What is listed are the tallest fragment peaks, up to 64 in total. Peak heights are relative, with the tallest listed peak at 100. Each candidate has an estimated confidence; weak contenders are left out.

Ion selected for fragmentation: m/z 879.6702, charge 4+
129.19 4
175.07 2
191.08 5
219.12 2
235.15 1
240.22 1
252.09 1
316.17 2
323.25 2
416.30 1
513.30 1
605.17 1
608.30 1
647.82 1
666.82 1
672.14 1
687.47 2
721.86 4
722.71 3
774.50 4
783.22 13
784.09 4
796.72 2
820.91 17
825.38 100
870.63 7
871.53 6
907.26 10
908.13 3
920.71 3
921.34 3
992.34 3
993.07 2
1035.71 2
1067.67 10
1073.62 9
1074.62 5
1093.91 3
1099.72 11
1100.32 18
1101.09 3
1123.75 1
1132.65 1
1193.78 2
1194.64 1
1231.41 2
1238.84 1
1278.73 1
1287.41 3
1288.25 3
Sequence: M[Oxidation]APPQSQWPNYEEKPHVHTESNHSSIAIQR picked at isotope +1
ID confidence: strong, 85%
Other candidates: none close
Elemental formula: C152H228N46O49S
Explained intensity: 26%
Protein match: Afadin (Afdn, Q9QZQ1)
Residues: 1242-1271
Protein's organism: Mus musculus
Order not fixed by the main ion series: M1-A2, P4-Q5, S6-Q7, P9-Y11, E13-K14, P15-H23, S25-Q29
Fragment matches:
129.19 4 unknown
175.07 2 y1
191.08 5 a2
219.12 2 b2
235.15 1 unknown
240.22 1 unknown
252.09 1 unknown
316.17 2 unknown
323.25 2 unknown
416.30 1 unknown
513.30 1 unknown
605.17 1 unknown
608.30 1 unknown
647.82 1 unknown
666.82 1 unknown
672.14 1 unknown
687.47 2 y6
721.86 4 unknown
722.71 3 unknown
774.50 4 y7
783.22 13 unknown
784.09 4 unknown
796.72 2 unknown
820.91 17 unknown
825.38 100 unknown
870.63 7 unknown
871.53 6 unknown
907.26 10 y16^2
908.13 3 unknown
920.71 3 y23^3
921.34 3 unknown
992.34 3 y25^3
993.07 2 unknown
1035.71 2 y18^2
1067.67 10 y27^3
1073.62 9 unknown
1074.62 5 unknown
1093.91 3 unknown
1099.72 11 y28^3
1100.32 18 y19^2
1101.09 3 unknown
1123.75 1 unknown
1132.65 1 unknown
1193.78 2 unknown
1194.64 1 unknown
1231.41 2 unknown
1238.84 1 unknown
1278.73 1 unknown
1287.41 3 y22^2
1288.25 3 unknown

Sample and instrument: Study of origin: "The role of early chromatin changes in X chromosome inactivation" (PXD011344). Sample origin: Mus musculus. The study examines the order of chromatin and transcription changes during X chromosome loss of activity, induced by doxycycline-driven Xist expression in female mouse embryonic stem cells. To find HDAC3 interaction partners, anti-FLAG immunoprecipitations from endogenously 3xFLAG-tagged HDAC3 cells were compared with untagged parental cells by label-free mass spectrometry, in five replicates each. Sample details: strain: TX1072 female embryonic stem cell line or derived clone; material: embryonic stem cell nuclear extract; extract: anti-FLAG immunoprecipitation, on-bead digest. Proteins were subjected to digestion with trypsin. Instrument: Orbitrap Fusion (fragmentation by HCD). MS2 resolution: low (0.5 m/z tolerance).